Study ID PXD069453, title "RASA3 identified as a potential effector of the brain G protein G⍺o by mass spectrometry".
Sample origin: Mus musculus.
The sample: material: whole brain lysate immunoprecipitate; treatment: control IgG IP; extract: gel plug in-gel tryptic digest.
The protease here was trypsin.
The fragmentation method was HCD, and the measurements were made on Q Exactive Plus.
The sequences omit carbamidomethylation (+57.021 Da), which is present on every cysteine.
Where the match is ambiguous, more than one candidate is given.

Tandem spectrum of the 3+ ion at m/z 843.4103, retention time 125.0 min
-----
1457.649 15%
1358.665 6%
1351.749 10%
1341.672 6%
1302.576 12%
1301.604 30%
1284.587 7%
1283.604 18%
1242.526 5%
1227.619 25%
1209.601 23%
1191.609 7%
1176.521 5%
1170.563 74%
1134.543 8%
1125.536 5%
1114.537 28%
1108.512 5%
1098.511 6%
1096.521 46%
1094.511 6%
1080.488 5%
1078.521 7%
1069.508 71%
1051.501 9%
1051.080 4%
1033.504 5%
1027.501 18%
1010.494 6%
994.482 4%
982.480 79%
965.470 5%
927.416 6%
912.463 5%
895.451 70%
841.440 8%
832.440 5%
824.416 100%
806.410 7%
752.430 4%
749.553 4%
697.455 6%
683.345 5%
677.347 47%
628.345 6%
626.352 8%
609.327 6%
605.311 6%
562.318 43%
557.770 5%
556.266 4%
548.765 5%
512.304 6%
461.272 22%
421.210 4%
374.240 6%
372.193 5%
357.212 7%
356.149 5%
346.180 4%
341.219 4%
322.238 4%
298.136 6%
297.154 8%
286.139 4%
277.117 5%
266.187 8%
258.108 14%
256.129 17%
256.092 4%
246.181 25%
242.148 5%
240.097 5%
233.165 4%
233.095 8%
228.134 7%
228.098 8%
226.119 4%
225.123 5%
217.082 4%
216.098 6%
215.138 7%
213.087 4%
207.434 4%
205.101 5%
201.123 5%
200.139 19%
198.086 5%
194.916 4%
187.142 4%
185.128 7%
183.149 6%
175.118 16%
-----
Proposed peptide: [Acetyl]-LKDLNSQADSLMTSSAFDTSQVK, 70%
Measured neutral mass: 2527.209 Da
Peak identities:
198.086: internal-SQ-H2O
200.139: internal-LN-CO
201.123: internal-SL
205.101: internal-MT-CO
216.098: internal-SQ
217.082: internal-DT
228.134: internal-LN
233.095: internal-MT
246.181: y2
266.187: b2-H2O
346.180: internal-LMT
357.212: y3-NH3
374.240: y3
461.272: y4
512.304: b4
548.765: b10-H2O²⁺
557.770: b10²⁺
562.318: y5
605.311: b11-H2O²⁺
609.327: b5-NH3
626.352: b5
677.347: y6
806.410: y7-H2O
824.416: y7
841.440: b7
895.451: y8
965.470: y9-NH3
982.480: y9
1027.501: b9
1051.501: y10-H2O
1069.508: y10
1096.521: b10-H2O
1114.537: b10
1170.563: y11
1209.601: b11-H2O
1227.619: b11
1283.604: y12-H2O
1284.587: y12-NH3
1301.604: y12
1358.665: b12